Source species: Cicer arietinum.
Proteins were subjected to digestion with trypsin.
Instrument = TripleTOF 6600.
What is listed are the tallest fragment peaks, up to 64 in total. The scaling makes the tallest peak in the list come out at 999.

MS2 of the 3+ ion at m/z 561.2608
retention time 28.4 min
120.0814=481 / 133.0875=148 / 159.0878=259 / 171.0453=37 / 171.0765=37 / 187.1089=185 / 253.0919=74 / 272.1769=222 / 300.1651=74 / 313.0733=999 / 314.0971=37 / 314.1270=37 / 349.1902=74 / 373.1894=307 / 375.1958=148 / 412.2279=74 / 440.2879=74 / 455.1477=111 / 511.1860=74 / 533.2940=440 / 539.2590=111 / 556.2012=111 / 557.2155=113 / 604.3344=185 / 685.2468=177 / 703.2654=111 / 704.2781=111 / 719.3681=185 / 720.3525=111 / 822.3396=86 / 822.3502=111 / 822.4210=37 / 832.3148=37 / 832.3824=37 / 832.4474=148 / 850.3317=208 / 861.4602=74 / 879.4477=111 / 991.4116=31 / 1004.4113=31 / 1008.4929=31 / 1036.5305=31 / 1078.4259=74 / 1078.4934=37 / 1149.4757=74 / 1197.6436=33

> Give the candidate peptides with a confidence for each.
DSHDTFFLDAPSTTK (prob. 99%)

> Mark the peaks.
533.2940 y5 | 604.3344 y6 | 719.3681 y7 | 832.4474 y8 | 455.1477 b4 | 556.2012 b5 | 703.2654 b6 | 850.3317 b7 | 1149.4757 b10 | 685.2468 b6-18 | 832.3148 b7-18 | 822.3396 a7 | 120.0814 imm F

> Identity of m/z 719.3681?
m/z 719.3681 is due to y7, that is, the last 7 residues (DAPSTTK), charge 1+.

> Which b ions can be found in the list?
b4, b5, b6, b7 and b10.

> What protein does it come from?
phenylalanine--tRNA ligase (LOC101499922, A0A1S2XBA8), residues 263 to 277; the same sequence is also encoded elsewhere (other genes: 1).

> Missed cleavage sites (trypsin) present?
None.